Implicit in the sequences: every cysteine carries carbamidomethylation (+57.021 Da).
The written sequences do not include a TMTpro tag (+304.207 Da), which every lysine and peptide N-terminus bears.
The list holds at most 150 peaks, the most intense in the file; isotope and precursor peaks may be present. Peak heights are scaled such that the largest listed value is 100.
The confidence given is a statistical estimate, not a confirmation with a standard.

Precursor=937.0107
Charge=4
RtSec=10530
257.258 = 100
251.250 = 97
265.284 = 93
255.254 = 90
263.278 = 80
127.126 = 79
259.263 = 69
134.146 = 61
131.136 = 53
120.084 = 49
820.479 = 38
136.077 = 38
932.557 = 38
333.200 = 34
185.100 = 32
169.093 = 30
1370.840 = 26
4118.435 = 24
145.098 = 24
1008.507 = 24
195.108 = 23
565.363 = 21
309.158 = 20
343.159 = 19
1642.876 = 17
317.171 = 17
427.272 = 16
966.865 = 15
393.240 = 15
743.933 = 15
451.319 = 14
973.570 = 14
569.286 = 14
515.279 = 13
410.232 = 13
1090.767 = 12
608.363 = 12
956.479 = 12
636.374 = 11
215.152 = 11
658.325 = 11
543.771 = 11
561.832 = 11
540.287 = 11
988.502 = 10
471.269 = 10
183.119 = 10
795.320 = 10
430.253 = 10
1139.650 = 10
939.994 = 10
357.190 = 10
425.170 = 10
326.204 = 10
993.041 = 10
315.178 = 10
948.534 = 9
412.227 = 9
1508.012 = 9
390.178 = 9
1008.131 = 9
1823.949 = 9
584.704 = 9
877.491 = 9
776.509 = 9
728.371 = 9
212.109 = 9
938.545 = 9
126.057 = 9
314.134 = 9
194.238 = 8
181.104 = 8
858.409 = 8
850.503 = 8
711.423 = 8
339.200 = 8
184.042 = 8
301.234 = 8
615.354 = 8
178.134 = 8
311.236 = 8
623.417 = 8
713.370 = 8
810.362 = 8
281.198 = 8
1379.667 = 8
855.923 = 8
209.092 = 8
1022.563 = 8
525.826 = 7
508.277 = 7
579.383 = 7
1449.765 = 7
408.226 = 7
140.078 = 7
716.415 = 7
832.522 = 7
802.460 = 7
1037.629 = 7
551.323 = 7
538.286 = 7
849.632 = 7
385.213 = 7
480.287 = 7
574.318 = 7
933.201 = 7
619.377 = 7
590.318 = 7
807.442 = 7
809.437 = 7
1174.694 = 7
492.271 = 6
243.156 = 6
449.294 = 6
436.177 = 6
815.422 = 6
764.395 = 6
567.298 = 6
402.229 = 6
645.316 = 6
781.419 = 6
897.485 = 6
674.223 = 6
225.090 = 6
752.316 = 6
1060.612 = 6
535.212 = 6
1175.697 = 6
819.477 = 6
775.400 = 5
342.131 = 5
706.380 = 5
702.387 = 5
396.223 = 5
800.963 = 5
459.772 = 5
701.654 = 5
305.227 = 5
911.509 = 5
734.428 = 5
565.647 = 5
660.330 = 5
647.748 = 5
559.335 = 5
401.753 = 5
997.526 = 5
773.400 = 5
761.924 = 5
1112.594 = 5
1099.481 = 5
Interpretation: AMQALLQIQQGLQTLQTEAPGLVPSLGSFGTSR
P(correct): 60%
Alternative assignments: anything else (prob. 40%)
Observed mass: 3744.014 Da
Ion assignments: 127.126 reporter ion, 134.146 reporter ion, 131.136 reporter ion, 932.557 b6, 1008.507 y10, 802.460 b5-NH3, 567.298 y5, 1060.612 b7, 819.477 b5, 706.380 b4

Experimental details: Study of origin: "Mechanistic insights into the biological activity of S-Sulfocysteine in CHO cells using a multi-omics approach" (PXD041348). The sample derives from Cricetulus griseus. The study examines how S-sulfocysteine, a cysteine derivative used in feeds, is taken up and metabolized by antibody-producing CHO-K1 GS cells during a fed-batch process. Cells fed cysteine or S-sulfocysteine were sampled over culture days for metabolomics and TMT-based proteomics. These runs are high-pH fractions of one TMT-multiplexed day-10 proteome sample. Recorded for this sample: run type: fraction series; strain: CHO-K1 GS; material: cells; extract: tryptic peptides, high pH reversed-phase fraction; fraction: fraction 4. enzyme=trypsin. Mass spectrometer used: timsTOF Pro.